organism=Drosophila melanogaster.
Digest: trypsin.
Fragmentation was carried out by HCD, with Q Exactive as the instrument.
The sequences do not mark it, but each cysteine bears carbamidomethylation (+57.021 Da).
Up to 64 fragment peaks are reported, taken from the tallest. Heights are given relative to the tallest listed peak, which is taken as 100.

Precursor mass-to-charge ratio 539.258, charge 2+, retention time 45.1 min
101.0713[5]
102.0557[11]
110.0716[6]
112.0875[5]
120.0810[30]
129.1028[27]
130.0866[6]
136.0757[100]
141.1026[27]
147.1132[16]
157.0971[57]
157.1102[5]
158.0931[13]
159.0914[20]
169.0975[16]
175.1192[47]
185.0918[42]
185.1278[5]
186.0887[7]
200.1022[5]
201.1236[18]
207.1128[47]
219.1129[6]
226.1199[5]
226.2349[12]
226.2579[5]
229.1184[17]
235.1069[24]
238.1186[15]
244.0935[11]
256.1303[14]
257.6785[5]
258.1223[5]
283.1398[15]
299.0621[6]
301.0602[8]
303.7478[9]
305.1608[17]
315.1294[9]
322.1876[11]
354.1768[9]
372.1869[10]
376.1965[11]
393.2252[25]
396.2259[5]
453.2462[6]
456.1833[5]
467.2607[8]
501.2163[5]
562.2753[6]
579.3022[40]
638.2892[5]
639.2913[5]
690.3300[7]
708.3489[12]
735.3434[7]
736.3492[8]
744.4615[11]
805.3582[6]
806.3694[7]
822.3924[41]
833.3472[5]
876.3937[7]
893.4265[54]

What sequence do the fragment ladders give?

The precursor m/z of 539.258 at charge 2+ translates to a neutral mass of 1076.501 Da.

For the y series, read from the C-terminus and start from water plus a proton (19.018):
y1 175.1192: +156.1014 = R
y2 322.1876: +147.0684 = F
y3 393.2252: +71.0376 = A
y4 579.3022: +186.0770 = W
y5 708.3489: +129.0467 = E
y6 822.3924: +114.0435 = N
y7 893.4265: +71.0341 = A
Remaining mass between the last y ion and MH+: 184.08 = tentatively P + S, order unknown

Series: b; read from: N-terminus; start: a proton (1.007):
b2 185.0918: +184.0845 = tentatively P + S, order unknown
b3 256.1303: +71.0385 = A

The steps fix [gap 184.0845]ANEWAFR, where a mass stands for residues that they leave open.

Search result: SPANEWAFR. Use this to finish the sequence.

Gap 184.0845 -> SP (184.085)
The whole peptide comes to 1076.504 Da, against 1076.501 measured.

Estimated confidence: very high
Peaks accounted for:
102.0557  immonium E
112.0875  immonium R-NH3
120.0810  immonium F
141.1026  int PA-CO
157.0971  a2
157.1102  y1-H2O
158.0931  y1-NH3
159.0914  immonium W
169.0975  int PA
175.1192  y1
185.0918  b2
186.0887  int AN
219.1129  int AF
238.1186  b3-H2O
244.0935  int NE
256.1303  b3
258.1223  int WA
283.1398  int PAN
305.1608  y2-NH3
315.1294  int ANE
322.1876  y2
376.1965  y3-NH3
393.2252  y3
562.2753  y4-NH3
579.3022  y4
690.3300  y5-H2O
708.3489  y5
805.3582  y6-NH3
822.3924  y6
876.3937  y7-NH3
893.4265  y7